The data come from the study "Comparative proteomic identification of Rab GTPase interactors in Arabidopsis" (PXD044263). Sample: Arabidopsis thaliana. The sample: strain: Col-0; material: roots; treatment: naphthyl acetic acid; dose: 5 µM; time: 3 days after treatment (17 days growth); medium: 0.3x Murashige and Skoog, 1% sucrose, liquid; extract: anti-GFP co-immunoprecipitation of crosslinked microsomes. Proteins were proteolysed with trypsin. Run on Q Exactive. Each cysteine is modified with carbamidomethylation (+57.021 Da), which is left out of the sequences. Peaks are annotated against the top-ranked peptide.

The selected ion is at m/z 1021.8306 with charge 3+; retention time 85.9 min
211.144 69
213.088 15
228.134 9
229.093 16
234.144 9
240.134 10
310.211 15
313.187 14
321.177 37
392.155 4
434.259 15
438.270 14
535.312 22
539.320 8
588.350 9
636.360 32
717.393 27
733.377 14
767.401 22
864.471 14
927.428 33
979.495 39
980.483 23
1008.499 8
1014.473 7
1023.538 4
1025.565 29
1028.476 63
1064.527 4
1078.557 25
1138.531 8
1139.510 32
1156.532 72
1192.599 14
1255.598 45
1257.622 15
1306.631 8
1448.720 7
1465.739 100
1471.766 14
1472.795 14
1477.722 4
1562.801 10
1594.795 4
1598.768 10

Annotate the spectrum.
234.144 -> y2 +SK | 321.177 -> y3 +S | 434.259 -> y4 +L | 535.312 -> y5 +T | 636.360 -> y6 +T | 767.401 -> y7 +M | 927.428 -> y8 +C | 1028.476 -> y9 +T | 1156.532 -> y10 +Q | 1255.598 -> y11 +V | 1465.739 -> y13 +PL | 733.377 -> y13++ | 1594.795 -> y14 +E | 313.187 -> b3 +IAQ | 588.350 -> b5 +KF | 717.393 -> b6 +E | 864.471 -> b7 +F | 979.495 -> b8 +D | 1078.557 -> b9 +V | 1192.599 -> b10 +N | 1306.631 -> b11 +N | 1598.768 -> b13 +YE | 1138.531 -> y10-H2O | 1139.510 -> y10-NH3 | 1448.720 -> y13-NH3 | 211.144 -> internal-PL | 228.134 -> internal-VQ | 229.093 -> internal-NN | 310.211 -> internal-PLV | 392.155 -> internal-NNY | 438.270 -> internal-PLVQ | 539.320 -> internal-PLVQT

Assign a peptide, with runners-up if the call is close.
IAQKFEFDVNNYEPLVQTCMTTLSSK
Confidence: 0.99

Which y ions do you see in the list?
y2, y3, y4, y5, y6, y7, y8, y9, y10, y11, y13 and y14.

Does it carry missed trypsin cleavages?
1 found, after K4.

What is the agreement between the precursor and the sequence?
The expected m/z is 1021.8316, making the error -1.0 ppm.